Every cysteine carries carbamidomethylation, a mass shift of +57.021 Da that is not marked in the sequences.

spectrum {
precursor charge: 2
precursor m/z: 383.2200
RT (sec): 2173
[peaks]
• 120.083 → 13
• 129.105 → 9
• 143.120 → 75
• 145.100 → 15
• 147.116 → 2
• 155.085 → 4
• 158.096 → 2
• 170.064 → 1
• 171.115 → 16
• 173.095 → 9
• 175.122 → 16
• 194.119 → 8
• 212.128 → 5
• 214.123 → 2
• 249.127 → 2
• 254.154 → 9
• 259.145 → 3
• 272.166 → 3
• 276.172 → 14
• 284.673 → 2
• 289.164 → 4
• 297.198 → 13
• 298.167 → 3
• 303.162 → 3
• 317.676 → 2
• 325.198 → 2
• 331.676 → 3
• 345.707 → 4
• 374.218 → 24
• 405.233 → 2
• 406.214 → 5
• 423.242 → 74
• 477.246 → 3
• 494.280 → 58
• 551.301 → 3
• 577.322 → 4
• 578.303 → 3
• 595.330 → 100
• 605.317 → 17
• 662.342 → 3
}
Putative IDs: {"GLTAFTR": "95%"}
Chemical formula: C34H56N10O10; Mass error: +9.6 ppm; Explained intensity: 85%; Protein match: E1A-binding protein p400 (EP400, Q96L91); Position in protein: 1204-1210; Species: Homo sapiens; Observed mass: 764.425 Da
Peak identities: 175.122 y1, 276.172 y2, 423.242 y3, 494.280 y4, 595.330 y5, 298.167 y5²⁺, 171.115 b2, 272.166 b3, 158.096 y1-NH3, 259.145 y2-NH3, 405.233 y3-H2O, 406.214 y3-NH3, 577.322 y5-H2O, 578.303 y5-NH3, 289.164 y5-H2O²⁺, 345.707 y6-H2O²⁺, 254.154 b3-H2O, 143.120 a2, 374.218 precursor-H2O²⁺, 145.100 internal-TA-CO, 155.085 internal-TA-H2O, 173.095 internal-TA, 249.127 internal-FT, 120.083 imm F

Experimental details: Derived from Homo sapiens. Enzyme used for proteolysis: trypsin. Precursor fragmentation: HCD.